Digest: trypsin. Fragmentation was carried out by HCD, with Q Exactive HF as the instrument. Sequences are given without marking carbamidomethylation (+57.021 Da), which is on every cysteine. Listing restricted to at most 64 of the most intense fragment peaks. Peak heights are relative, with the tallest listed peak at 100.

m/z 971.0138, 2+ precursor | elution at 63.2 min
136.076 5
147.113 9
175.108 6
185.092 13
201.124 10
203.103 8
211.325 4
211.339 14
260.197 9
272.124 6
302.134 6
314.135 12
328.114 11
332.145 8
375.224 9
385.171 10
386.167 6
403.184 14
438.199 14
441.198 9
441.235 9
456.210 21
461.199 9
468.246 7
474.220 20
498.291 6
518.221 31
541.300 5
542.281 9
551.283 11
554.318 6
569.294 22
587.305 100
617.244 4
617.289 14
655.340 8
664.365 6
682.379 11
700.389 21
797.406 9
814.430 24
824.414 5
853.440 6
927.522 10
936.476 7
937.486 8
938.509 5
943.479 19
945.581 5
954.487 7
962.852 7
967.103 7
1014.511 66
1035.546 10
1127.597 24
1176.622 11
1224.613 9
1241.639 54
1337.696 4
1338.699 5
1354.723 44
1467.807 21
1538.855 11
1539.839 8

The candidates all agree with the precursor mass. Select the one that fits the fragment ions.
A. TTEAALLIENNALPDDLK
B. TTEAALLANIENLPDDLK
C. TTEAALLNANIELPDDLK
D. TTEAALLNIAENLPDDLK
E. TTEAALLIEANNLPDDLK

D, i.e. TTEAALLNIAENLPDDLK.

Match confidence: 99%
Fragment annotation: b(6) (587.305), y(9) (1014.511), b(12) (1241.639), b(13) (1354.723), b(11) (1127.597), b(8) (814.430), b(6)-H2O (569.294), y(13) (1467.807), b(5)-H2O (456.210), b(7) (700.389), b(5) (474.220), y(8) (943.479), b(4) (403.184), b(2)-H2O (185.092), b(3)-H2O (314.135), b(7)-H2O (682.379), internal-PDD (328.114), y(14) (1538.855), b(4)-H2O (385.171), b(9) (927.522), y(2) (260.197), y(1) (147.113), internal-LPDD (441.198), y(3) (375.224), b(8)-NH3 (797.406), b(12)-NH3 (1224.613), b(3) (332.145), b(2) (203.103), internal-EAA (272.124), internal-TEA (302.134), a(2) (175.108), b(13)-NH3 iso1 (1338.699), b(13)-NH3 (1337.696)